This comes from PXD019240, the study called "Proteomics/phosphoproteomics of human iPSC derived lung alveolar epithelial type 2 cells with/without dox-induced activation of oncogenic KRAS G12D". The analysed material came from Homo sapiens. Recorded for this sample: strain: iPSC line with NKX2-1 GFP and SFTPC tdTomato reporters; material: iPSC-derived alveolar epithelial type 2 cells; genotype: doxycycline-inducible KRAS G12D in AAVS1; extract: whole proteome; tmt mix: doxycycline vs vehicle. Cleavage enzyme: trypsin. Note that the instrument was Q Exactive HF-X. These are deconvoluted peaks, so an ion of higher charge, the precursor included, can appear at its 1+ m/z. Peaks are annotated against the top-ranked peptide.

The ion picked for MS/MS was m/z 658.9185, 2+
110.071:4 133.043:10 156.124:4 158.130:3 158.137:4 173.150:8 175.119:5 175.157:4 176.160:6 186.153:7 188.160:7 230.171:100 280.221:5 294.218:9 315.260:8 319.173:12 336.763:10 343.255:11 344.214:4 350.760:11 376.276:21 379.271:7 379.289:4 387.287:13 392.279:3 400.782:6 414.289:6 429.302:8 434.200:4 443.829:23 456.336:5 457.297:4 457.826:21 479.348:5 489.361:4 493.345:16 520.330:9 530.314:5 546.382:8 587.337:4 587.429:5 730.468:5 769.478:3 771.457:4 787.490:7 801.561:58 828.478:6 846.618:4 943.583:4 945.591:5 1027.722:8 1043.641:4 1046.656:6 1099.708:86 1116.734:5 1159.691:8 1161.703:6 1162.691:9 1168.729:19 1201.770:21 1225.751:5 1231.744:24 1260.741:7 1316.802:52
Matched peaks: 230.171 cleaved tag; 344.214 b2; 376.276 y1; 429.302 a3; 457.297 b3; 489.361 y2; 546.382 y3; 771.457 b6; 828.478 b7
Top hit: [TMT6plex]-GGLSNLGIK[TMT6plex] - 90%
Modifications: a TMT 6/10/11-plex tag on the N-terminus and a TMT 6/10/11-plex tag on K9
Error: -0.4 ppm
Matched intensity: 21%
Backbone bonds with an ion: 5 of 8
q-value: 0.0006
Protein match: Trafficking protein particle complex subunit 6B (TRAPPC6B, Q86SZ2)
Precursor neutral mass: 1315.822 Da
Order not fixed by the main ion series: G1-G2, S4-L6